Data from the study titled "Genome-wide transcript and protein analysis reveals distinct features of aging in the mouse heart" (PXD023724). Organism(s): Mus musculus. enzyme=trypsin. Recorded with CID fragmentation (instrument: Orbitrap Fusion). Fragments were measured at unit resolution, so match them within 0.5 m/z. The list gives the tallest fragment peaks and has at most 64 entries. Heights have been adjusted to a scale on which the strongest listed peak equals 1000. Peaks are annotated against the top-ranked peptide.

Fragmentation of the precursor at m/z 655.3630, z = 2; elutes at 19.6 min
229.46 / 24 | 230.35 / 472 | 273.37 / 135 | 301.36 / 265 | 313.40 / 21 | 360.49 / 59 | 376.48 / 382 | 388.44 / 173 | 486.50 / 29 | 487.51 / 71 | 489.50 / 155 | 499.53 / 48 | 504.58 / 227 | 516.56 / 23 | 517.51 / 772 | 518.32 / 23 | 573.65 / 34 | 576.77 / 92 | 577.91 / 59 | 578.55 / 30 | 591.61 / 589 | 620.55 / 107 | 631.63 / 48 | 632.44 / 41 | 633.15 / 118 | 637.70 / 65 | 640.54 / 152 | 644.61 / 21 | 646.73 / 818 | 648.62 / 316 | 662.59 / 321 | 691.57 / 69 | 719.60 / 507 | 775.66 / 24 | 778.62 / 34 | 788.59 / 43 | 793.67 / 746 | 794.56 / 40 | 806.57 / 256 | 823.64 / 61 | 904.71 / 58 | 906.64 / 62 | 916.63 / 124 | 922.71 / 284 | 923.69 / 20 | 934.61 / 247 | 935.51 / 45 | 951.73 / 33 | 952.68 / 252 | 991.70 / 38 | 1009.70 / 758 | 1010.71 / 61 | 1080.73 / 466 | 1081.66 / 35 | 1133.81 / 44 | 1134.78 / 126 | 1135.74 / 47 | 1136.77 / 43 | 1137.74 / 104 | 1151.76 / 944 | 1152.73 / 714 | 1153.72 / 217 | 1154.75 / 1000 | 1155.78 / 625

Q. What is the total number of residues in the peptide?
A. Residue count: 8.

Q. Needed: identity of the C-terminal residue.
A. K, lysine.

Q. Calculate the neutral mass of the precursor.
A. 1308.711 Da; that is (m/z − 1.00728) times 2.

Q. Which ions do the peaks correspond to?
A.
376.48 y(1)
504.58 y(2)
591.61 y(3)
662.59 y(4)
793.67 y(5)
922.71 y(6)
1009.70 y(7)
301.36 b(1)
388.44 b(2)
517.51 b(3)
648.62 b(4)
719.60 b(5)
806.57 b(6)
934.61 b(7)
486.50 y(2)-18
487.51 y(2)-17
573.65 y(3)-18
644.61 y(4)-18
775.66 y(5)-18
904.71 y(6)-18
991.70 y(7)-18
499.53 b(3)-18
788.59 b(6)-18
916.63 b(7)-18
273.37 a(1)
360.49 a(2)
489.50 a(3)
620.55 a(4)
691.57 a(5)
778.62 a(6)
906.64 a(7)
646.73 precursor-18(2+)
518.32 b(3) 13C
794.56 y(5) 13C
923.69 y(6) 13C
935.51 b(7) 13C
1010.71 y(7) 13C

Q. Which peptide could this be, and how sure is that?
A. [+229.1629]-ASEMASQK[+229.1629] [secure, 99%]

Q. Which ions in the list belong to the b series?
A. b1, b2, b3, b4, b5, b6 and b7.